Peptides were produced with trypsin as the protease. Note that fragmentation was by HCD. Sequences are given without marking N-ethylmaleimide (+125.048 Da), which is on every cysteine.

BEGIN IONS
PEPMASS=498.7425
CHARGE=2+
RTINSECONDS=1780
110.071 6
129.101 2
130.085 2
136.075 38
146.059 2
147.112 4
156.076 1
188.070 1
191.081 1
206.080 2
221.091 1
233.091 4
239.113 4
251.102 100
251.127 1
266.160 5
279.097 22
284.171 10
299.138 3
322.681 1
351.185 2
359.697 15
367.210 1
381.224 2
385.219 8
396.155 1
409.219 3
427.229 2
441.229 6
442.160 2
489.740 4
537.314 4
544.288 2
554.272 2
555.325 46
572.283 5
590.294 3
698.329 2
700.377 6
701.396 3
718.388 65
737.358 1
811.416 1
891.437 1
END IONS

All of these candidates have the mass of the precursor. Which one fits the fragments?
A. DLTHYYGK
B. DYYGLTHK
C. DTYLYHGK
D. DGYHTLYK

Best fit: B
Looking at matched b and y ions, we get 2 for A, 9 for B, 2 for C and 2 for D.

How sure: 99%
Peaks accounted for: 147.11 -> y1; 284.17 -> y2; 385.22 -> y3; 555.33 -> y5; 718.39 -> y6; 359.70 -> y6²⁺; 441.23 -> y7²⁺; 279.10 -> b2; 442.16 -> b3; 129.10 -> y1-H2O; 130.09 -> y1-NH3; 266.16 -> y2-H2O; 367.21 -> y3-H2O; 537.31 -> y5-H2O; 700.38 -> y6-H2O; 351.19 -> y6-NH3²⁺; 251.10 -> a2; 489.74 -> precursor-H2O²⁺; 221.09 -> internal-YG; 239.11 -> internal-TH; 409.22 -> internal-GLTH; 110.07 -> immonium H; 136.08 -> immonium Y